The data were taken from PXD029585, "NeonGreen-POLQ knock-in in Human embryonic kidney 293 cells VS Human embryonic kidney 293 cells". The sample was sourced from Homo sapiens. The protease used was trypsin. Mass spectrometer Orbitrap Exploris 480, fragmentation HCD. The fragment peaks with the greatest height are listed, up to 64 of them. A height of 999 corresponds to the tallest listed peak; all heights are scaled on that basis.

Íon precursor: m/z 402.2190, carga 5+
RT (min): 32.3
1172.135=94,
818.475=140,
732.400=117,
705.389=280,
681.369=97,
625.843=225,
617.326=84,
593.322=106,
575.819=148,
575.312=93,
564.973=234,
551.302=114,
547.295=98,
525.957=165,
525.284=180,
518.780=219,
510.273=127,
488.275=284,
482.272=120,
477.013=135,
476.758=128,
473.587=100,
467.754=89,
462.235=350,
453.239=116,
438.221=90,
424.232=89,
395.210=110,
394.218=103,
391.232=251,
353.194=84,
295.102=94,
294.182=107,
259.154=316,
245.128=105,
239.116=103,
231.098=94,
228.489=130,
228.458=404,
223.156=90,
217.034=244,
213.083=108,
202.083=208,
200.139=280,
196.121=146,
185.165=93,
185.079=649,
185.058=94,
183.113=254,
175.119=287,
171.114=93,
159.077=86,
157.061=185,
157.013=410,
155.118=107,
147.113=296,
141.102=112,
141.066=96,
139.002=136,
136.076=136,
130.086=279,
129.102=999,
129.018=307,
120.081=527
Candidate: SNLTEHEKIHIGEKPFK
Assignment confidence: 0.99
PTMs: none | Chemical formula: C90H143N25O27 | Monoisotopic mass: 2006.0585 Da | Mass error: +0.0 ppm | Explained intensity: 32% | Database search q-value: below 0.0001 | Protein: Zinc finger protein OZF (ZNF146, Q15072) | Organism: Homo sapiens | Observed mass: 2006.059 Da | Residues whose order the peaks leave open: S1-N2, T4-E5, H6-H10, G12-K14
Labelled peaks:
immonium F	120.081
y1-H2O	129.102
y1-NH3	130.086
y1	147.113
b2-NH3	185.058
y3++	196.121
b2	202.083
y2	294.182
y6++	353.194
y3	391.232
y12+++	488.275
y14+++	564.973
y6	705.389
y7	818.475